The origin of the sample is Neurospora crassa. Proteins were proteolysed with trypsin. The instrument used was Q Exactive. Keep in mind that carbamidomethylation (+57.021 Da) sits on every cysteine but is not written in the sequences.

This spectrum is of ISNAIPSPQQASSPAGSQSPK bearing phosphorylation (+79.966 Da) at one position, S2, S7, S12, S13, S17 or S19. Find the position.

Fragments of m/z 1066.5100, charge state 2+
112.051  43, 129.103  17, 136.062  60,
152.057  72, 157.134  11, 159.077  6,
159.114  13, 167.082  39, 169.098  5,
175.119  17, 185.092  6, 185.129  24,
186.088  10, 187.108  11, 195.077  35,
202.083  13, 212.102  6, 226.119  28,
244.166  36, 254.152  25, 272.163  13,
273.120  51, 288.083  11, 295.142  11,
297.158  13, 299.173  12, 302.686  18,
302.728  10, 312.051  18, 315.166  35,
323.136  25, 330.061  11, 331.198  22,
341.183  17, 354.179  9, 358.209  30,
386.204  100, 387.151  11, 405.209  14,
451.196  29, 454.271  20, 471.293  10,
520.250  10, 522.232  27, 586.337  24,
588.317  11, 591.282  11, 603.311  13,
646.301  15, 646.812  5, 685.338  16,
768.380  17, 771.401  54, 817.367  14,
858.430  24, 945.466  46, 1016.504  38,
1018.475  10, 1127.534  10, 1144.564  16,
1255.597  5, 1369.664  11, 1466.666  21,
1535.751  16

It is S7, and not S2, that fits b3 at 315.166, b4 at 386.204 and y16²⁺ at 817.367. Putting the modification on S7 matches y10 at 945.466, y11 at 1016.504 and y12 at 1144.564; putting it on S12 does not. Judged by y9 at 858.430, y10 at 945.466 and y11 at 1016.504, the fit is to S7 and not to S13. ISNAIPS(ph)PQQASSPAGSQSPK, modified at S7.

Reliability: probable, 90%
Fragment annotation: 386.20 [b4], 771.40 [y8], 273.12 [int(SNA)], 945.47 [y10], 1016.50 [y11], 244.17 [y2], 315.17 [b3], 358.21 [a4], 226.12 [int(PAG)], 858.43 [y9], 331.20 [y3], 768.38 [y16-H3PO4²⁺], 129.10 [y1-H2O], 1144.56 [y12], 685.34 [y14²⁺], 1535.75 [y16-H3PO4], 817.37 [y16²⁺], 297.16 [b3-H2O], 603.31 [y6], 299.17 [int(NAI)], 1369.66 [y14], 1127.53 [y12-NH3], 354.18 [int(PQQ)], 1255.60 [y13-NH3]